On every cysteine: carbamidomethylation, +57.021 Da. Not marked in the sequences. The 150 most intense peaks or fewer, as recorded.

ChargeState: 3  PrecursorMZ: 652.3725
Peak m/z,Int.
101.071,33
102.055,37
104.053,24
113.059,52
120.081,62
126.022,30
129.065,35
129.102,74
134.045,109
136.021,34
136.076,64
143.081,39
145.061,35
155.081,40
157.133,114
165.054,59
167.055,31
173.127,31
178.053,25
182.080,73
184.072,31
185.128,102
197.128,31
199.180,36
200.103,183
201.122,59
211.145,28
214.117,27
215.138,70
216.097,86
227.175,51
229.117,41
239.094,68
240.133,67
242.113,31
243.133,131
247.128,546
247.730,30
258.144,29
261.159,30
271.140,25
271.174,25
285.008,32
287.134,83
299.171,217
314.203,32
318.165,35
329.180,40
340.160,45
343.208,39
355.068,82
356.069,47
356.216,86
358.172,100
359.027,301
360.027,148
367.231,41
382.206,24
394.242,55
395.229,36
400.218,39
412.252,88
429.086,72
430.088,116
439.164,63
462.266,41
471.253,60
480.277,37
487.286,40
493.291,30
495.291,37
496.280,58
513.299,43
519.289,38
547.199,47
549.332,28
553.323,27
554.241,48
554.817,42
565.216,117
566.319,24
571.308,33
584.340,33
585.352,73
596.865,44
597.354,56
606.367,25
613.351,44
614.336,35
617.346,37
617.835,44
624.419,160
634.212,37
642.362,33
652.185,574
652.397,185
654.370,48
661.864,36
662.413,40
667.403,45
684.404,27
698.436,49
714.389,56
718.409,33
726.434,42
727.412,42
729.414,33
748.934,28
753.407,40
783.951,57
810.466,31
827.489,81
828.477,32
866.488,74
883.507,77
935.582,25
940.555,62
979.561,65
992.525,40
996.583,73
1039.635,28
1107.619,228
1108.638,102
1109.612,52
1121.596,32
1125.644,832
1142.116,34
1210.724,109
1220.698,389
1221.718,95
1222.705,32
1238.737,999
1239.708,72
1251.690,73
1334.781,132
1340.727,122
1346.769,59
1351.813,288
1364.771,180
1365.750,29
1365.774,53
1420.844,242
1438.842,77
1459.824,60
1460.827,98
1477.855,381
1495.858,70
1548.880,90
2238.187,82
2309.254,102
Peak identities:
a1	101.071
imm E	102.055
internal-GA	129.065
y1	134.045
internal-AA	143.081
internal-SG	145.061
internal-AL-CO	157.133
internal-IS-CO	173.127
internal-AL	185.128
internal-IT-H2O	197.128
internal-LI-CO	199.180
b2	200.103
internal-IS	201.122
internal-AAA	214.117
internal-IT	215.138
internal-SGA	216.097
internal-LI	227.175
y2-H2O	229.117
internal-KE-H2O	240.133
internal-EL	243.133
y2	247.128
internal-KE	258.144
internal-GAAA	271.140
a3	271.174
internal-SGAA	287.134
b3	299.171
internal-VIT	314.203
y3	318.165
internal-ISGA	329.180
internal-ELI	356.216
b4-H2O	394.242
b4-NH3	395.229
b4	412.252
b5-H2O	495.291
b5-NH3	496.280
b5	513.299
b10-NH3 2+	554.817
b12-H2O 2+	667.403
b7-NH3	753.407
b15 2+	783.951
b16-H2O 2+	810.466
b8-NH3	866.488
b8	883.507
b9-NH3	979.561
b9	996.583
b10-H2O	1107.619
b10-NH3	1108.638
b10	1125.644
b11-H2O	1220.698
b11-NH3	1221.718
b11	1238.737
b12-NH3	1334.781
b12	1351.813
b13-H2O	1420.844
b13	1438.842
b14-H2O	1477.855
b14	1495.858
b15-H2O	1548.880
ID: QAVITKELIEIISGAAALD
Estimated confidence: 99%
Molecular formula: C87H151N21O29 | Share of listed intensity explained: 55% | Order taken from the database: Q1-A2, K6-L8

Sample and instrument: The origin of the sample is Mus musculus. The workflow contained no protease digestion step. MS instrument: Q Exactive.